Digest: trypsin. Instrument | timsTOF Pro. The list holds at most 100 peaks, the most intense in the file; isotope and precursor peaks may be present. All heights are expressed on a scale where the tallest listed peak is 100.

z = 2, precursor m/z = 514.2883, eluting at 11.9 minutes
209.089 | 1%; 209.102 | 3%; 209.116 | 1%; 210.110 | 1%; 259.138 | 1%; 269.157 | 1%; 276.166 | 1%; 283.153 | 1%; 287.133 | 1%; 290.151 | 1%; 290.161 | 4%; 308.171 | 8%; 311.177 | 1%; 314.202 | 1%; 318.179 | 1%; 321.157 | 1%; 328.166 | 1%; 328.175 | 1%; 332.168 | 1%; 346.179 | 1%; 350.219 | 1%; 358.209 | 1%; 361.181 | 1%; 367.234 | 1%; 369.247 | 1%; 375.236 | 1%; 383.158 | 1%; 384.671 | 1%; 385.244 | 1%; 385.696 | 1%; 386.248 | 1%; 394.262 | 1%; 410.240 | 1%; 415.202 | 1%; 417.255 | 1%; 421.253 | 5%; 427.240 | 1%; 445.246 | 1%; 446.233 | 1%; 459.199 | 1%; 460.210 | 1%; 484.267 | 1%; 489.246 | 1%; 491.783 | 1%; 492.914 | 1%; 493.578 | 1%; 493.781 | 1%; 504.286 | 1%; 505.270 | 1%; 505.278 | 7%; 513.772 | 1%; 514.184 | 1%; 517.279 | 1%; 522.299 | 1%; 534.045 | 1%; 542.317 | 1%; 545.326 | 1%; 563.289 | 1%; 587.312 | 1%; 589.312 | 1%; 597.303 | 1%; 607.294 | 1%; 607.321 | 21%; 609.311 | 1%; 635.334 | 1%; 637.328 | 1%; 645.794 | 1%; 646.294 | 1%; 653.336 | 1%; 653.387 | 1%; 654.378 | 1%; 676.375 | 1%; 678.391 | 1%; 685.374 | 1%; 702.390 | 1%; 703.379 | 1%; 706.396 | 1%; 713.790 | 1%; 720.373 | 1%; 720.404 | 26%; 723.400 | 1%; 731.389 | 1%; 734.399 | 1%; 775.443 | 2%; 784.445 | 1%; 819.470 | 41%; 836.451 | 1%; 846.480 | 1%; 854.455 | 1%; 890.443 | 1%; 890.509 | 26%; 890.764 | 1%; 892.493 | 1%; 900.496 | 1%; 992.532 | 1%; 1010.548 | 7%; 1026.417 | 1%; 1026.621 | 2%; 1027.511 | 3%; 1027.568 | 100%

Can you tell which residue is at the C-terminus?
Arginine, R.

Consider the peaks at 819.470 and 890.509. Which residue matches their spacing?
The distance between the peaks is 71.039, which fits the residue mass of alanine (A), 71.037.

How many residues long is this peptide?
Number of residues: 9.

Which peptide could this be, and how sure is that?
HAVITMVTR, 99%

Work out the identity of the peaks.
y_2 276.166
y_3 375.236
y_5 607.321
y_6 720.404
y_7 819.470
y_7++ 410.240
y_8 890.509
b_2 209.102
b_3 308.171
b_4 421.253
b_5 522.299
b_6 653.336
y_2-NH3 259.138
y_3-NH3 358.209
y_4-NH3 489.246
y_5-H2O 589.312
y_6-H2O 702.390
y_6-NH3 703.379
b_3-H2O 290.161
b_5-H2O 504.286
b_6-H2O 635.334
b_7-H2O 734.399
precursor-H2O++ 505.278
precursor 1027.568
internal-ITM-H2O 328.166
internal-ITM 346.179
internal-AVIT 385.244
internal-VITM 445.246

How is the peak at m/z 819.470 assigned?
m/z 819.470 is assigned as y_7, that is, the last 7 residues (VITMVTR), charge 1+.